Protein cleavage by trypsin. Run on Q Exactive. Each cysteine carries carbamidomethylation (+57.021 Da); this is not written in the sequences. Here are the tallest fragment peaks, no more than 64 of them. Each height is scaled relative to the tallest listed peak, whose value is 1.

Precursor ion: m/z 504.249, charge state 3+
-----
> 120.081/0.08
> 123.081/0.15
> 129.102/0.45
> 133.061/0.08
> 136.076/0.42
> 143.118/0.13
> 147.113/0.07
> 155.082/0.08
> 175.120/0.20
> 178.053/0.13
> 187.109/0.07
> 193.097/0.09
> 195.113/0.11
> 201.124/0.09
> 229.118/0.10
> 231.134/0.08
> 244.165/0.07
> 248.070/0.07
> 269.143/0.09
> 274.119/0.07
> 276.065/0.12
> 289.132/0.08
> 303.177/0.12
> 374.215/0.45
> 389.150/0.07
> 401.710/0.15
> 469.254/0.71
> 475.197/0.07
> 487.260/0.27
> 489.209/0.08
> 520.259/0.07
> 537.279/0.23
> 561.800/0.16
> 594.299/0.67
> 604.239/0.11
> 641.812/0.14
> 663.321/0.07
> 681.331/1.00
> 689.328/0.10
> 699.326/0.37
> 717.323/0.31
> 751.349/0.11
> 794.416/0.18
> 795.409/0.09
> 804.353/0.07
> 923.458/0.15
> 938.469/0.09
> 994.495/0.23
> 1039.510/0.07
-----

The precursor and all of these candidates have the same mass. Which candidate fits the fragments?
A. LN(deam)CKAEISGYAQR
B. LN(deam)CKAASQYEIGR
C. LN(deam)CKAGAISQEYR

Candidate A.

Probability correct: 99%
What each peak is:
* 136.08 = imm Y
* 175.12 = y1
* 201.12 = a2
* 229.12 = b2
* 248.07 = int N(deam)C-CO
* 269.14 = y4++
* 276.07 = int N(deam)C
* 289.13 = int CK
* 303.18 = y2
* 374.22 = y3
* 389.15 = b3
* 475.20 = int N(deam)CKA
* 489.21 = int CKAE
* 537.28 = y4
* 561.80 = y10++
* 594.30 = y5
* 641.81 = y11++
* 663.32 = y6-H2O
* 681.33 = y6
* 689.33 = a6
* 699.33 = y12++
* 717.32 = b6
* 794.42 = y7
* 923.46 = y8
* 994.50 = y9